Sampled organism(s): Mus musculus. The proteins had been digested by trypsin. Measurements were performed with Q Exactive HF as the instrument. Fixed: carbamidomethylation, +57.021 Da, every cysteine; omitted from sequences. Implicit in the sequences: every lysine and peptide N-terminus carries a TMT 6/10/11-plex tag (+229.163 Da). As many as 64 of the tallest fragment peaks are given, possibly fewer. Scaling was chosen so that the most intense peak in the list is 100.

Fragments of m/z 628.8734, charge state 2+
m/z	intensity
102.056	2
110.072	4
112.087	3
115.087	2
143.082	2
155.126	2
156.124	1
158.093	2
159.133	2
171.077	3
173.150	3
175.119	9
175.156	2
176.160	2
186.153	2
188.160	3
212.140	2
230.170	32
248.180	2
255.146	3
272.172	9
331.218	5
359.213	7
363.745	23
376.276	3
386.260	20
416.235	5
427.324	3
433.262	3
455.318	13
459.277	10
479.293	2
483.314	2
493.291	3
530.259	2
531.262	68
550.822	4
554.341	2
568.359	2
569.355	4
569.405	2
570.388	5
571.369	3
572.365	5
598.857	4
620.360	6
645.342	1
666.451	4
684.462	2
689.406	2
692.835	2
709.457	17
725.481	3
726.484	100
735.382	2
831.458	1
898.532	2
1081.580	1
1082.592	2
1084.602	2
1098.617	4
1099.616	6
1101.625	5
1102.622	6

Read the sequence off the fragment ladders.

The precursor ion at m/z 628.8734 carries charge 2+, so its neutral mass is 1255.732 Da.

Series: y; read from: C-terminus; start: water plus a proton (19.018):
y1 175.119: +156.101 = R
y2 272.172: +97.053 = P
y4 726.484: +454.312 = a gap (could be K(+229.16) + P, in either order)
y6 898.532: +172.048 = a gap (could be D + G, in either order)
Intact peptide (MH+) less the final y ion: 358.21 = E with the terminal +229.16

b series, reading in from the N-terminus, initial value a proton (1.007):
b1 359.213: +358.206 = E with the terminal +229.16
b2 416.235: +57.022 = G
b3 531.262: +115.027 = D

Reading, N- to C-terminus: EGD[454.312]PR (unresolved stretches are given as masses).

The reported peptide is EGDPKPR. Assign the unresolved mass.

- PK[+229.1629]: calculated 454.311, observed 454.312
The whole peptide comes to 1255.729 Da, against 1255.732 measured.

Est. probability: 95%
Fragment assignments:
- y1, 175.119
- y2, 272.172
- y4, 726.484
- y4^2, 363.745
- y6, 898.532
- b1, 359.213
- b2, 416.235
- b3, 531.262
- b5^2, 493.291
- y1-NH3, 158.093
- y2-NH3, 255.146
- y4-NH3, 709.457
- a1, 331.218
- p-NH3^2, 620.360
- internal PK-CO, 427.324
- internal PK, 455.318
- immonium E, 102.056
- immonium R-NH3, 112.087
- whole tag, 230.170